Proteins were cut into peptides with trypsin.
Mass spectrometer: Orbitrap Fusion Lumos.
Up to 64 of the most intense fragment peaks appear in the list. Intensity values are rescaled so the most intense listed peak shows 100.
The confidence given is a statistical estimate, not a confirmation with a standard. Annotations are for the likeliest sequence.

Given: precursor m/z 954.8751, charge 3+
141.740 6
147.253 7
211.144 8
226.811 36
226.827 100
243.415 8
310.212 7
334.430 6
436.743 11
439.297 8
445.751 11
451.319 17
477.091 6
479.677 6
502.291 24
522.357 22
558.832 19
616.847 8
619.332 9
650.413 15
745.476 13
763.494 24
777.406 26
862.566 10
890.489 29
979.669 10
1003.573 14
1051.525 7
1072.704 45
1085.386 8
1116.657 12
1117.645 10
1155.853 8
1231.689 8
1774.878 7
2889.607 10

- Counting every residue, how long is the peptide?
  The peptide has 21 residues.

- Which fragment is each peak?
  211.144 is internal PL, 310.212 is internal PLV, 451.319 is y1+, 522.357 is y2+, 619.332 is b3+, 650.413 is y3+, 763.494 is y4+, 777.406 is b5+, 862.566 is y5+, 890.489 is b6+, 1003.573 is b7+, 1072.704 is y7+, 1116.657 is b8+, 1231.689 is b9+

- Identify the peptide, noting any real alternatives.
  1. (tmtpro)-ANEGTLLLDEIGEMPLVLQAK(tmtpro) 99%

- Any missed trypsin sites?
  Zero.

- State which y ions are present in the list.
  y1, y2, y3, y4, y5 and y7.

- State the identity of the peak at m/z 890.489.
  At m/z 890.489: b6+, corresponding to the first 6 residues (ANEGTL), charge 1+.